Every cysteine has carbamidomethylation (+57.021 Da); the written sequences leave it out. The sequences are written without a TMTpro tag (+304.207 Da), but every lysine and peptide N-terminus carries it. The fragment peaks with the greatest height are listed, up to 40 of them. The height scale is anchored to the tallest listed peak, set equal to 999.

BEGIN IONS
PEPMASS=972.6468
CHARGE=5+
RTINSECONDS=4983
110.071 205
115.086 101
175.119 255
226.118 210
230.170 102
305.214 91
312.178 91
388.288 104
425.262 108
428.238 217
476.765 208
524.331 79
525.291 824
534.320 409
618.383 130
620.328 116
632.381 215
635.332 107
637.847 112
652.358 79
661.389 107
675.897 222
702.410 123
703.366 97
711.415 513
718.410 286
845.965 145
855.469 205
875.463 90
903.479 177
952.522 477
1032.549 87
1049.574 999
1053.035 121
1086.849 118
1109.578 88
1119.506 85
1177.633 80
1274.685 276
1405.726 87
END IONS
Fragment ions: H immonium (110.07), y1 (175.12), internal PQ (226.12), cleaved tag (305.21), y2 (312.18), y3 (425.26), y7^2 (428.24), y8^2 (476.77), y4 (524.33), y9^2 (525.29), b5^2 (534.32), b7^2 (632.38), b4 (635.33), y11^2 (637.85), y5 (661.39), b8^2 (675.90), b9-18^2 (702.41), y12^2 (703.37), b9^2 (711.42), y6 (718.41), b12^2 (845.97), y7 (855.47), b13^2 (903.48), y8 (952.52), y9-17 (1032.55), y9 (1049.57), b16-98^2 (1053.04), b17-98^2 (1109.58), y10 (1177.63), y11 (1274.69), y12 (1405.73)
Best candidate: GSGEKPVSAPGDDTES(ph)LHS(ph)QGEEEFDMPQPPHGHVLHR, 65%; alternatively GSGEKPVSAPGDDT(ph)ESLHS(ph)QGEEEFDMPQPPHGHVLHR, 30%
Source protein: TP53-binding protein 1 (TP53BP1, Q12888); Protein's organism: Homo sapiens

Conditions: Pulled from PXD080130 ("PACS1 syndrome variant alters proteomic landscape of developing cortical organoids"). The sample derives from Homo sapiens. Recorded for this sample: material: cortical organoids. The proteins had been digested by trypsin. Acquisition details: instrument Orbitrap Fusion Lumos, fragmentation HCD.